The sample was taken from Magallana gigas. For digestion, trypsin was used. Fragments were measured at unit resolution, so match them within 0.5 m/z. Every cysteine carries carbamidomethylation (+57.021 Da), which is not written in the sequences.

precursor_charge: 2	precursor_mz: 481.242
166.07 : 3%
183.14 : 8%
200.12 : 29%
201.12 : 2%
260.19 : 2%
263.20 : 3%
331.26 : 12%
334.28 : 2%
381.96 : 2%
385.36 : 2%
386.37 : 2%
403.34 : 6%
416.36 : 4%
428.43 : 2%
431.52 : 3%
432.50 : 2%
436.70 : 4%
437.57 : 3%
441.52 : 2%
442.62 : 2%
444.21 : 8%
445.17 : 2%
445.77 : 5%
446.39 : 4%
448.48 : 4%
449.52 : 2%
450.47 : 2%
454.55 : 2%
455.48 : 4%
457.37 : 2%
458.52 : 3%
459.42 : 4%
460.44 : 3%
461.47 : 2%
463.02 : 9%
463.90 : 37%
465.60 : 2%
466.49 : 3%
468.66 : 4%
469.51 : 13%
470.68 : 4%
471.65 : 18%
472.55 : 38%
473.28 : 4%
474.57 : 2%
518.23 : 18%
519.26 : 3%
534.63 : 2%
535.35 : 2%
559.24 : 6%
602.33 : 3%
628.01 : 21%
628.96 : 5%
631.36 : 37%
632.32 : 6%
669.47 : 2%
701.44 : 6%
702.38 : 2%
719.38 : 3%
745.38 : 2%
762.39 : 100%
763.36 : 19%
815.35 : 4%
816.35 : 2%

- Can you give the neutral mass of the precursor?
  The m/z less the proton mass (1.00728), all multiplied by 2, is 960.469 Da.

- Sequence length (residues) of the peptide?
  Residues: 8.

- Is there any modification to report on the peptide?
  No reportable modification.

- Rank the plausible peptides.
  * AQMLDQQK, 99%

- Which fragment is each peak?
  183.14 is b2-NH3 | 200.12 is b2 | 331.26 is b3 | 403.34 is y3 | 444.21 is b4 | 445.17 is b4 iso1 | 445.77 is y7++ | 472.55 is parent-H2O++ | 518.23 is y4 | 519.26 is y4 iso1 | 559.24 is b5 | 631.36 is y5 | 632.32 is y5 iso1 | 745.38 is y6-NH3 | 762.39 is y6 | 763.36 is y6 iso1 | 815.35 is b7 | 816.35 is b7 iso1

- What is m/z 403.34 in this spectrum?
  The signal at m/z 403.34 is annotated y3: the last 3 residues (QQK), charge 1+.